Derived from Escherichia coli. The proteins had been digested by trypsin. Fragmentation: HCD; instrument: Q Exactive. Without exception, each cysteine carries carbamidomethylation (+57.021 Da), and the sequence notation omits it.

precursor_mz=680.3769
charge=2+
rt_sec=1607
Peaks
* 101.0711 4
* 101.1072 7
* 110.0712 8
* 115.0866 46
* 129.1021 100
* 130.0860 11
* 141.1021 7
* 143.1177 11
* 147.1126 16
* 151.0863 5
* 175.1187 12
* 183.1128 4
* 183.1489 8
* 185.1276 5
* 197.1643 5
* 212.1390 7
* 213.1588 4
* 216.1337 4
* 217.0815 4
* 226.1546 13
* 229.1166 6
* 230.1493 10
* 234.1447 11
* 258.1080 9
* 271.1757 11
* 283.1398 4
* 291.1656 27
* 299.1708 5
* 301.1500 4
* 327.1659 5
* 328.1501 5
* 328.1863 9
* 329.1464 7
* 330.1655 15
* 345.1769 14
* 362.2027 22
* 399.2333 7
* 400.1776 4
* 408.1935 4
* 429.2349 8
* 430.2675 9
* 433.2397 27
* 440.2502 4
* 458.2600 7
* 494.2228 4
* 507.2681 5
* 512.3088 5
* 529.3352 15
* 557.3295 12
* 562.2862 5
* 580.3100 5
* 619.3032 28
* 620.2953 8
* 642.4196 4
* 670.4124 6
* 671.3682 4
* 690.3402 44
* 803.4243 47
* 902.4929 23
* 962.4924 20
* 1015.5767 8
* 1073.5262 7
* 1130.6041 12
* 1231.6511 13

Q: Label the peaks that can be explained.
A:
| m/z | ion |
|---|---|
| 147.1126 | y1 |
| 234.1447 | y2 |
| 291.1656 | y3 |
| 362.2027 | y4 |
| 433.2397 | y5 |
| 562.2862 | y6 |
| 619.3032 | y7 |
| 690.3402 | y8 |
| 803.4243 | y9 |
| 902.4929 | y10 |
| 1015.5767 | y11 |
| 1130.6041 | y12 |
| 1231.6511 | y13 |
| 230.1493 | b2 |
| 345.1769 | b3 |
| 458.2600 | b4 |
| 557.3295 | b5 |
| 670.4124 | b6 |
| 129.1021 | y1-H2O |
| 130.0860 | y1-NH3 |
| 216.1337 | y2-H2O |
| 301.1500 | y7-H2O(2+) |
| 212.1390 | b2-H2O |
| 327.1659 | b3-H2O |
| 328.1501 | b3-NH3 |
| 440.2502 | b4-H2O |
| 101.1072 | a1 |
| 430.2675 | a4 |
| 529.3352 | a5 |
| 642.4196 | a6 |
| 671.3682 | prec-H2O(2+) |
| 185.1276 | int IA |
| 213.1588 | int LV |
| 217.0815 | int TD |
| 229.1166 | int DL |
| 258.1080 | int AGE |
| 328.1863 | int DLV |
| 329.1464 | int AGEA |
| 330.1655 | int TDL |
| 429.2349 | int TDLV |

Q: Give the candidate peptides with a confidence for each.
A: KTDLVIAGEAAGSK
Est. probability: 99%

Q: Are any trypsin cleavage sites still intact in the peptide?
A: It contains 1, located after K1.

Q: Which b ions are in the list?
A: b2, b3, b4, b5 and b6.

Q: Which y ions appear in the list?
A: y1, y2, y3, y4, y5, y6, y7, y8, y9, y10, y11, y12 and y13.

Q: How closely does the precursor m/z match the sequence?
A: theoretical_mz=680.3775; error=-1.0 ppm.